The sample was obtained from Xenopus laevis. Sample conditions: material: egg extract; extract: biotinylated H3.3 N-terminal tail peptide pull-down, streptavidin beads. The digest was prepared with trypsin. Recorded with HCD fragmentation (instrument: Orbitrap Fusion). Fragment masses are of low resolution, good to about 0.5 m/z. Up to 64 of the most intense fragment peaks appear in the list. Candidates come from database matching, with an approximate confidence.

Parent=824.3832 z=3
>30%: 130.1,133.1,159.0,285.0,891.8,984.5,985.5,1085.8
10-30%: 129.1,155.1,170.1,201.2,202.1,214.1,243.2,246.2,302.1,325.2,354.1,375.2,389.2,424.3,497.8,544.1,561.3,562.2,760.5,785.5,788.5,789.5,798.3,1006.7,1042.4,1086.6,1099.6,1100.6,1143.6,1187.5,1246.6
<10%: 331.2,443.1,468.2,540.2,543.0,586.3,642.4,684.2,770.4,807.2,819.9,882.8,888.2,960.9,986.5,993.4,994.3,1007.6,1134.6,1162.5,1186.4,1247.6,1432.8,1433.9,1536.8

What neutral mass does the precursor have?
2470.128 Da, where the mass equals 3 times (m/z − 1.00728).

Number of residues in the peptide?
Length: 20 residues.

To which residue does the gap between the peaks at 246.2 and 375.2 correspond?
For a gap of 129.0, the match is glutamate (E), with residue mass 129.0.

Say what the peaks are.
{"129.1": "y1-H2O", "130.1": "y1-NH3", "159.0": "imm W", "246.2": "y2", "302.1": "b2", "375.2": "y3", "389.2": "b3", "561.3": "y4", "562.2": "y4 isotope", "642.4": "y5-H2O", "770.4": "y6-H2O", "785.5": "y12 2+", "788.5": "y6", "891.8": "y14 2+", "984.5": "y8", "985.5": "y8 isotope", "1006.7": "y16 2+", "1042.4": "y17 2+", "1085.8": "y18 2+", "1099.6": "y9", "1246.6": "y10", "1247.6": "y10 isotope", "1432.8": "y11", "1433.9": "y11 isotope"}

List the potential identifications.
WDSATEPDHWFDPVQVWEVK
How sure: confident
Runners-up: none

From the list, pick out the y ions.
y2, y3, y4, y6, y8, y9, y10, y11, y12, y14, y16, y17 and y18.

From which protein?
DNA ligase 1 (lig1, P51892), residues 979 to 998 (not unique: other genes encoding it, 1).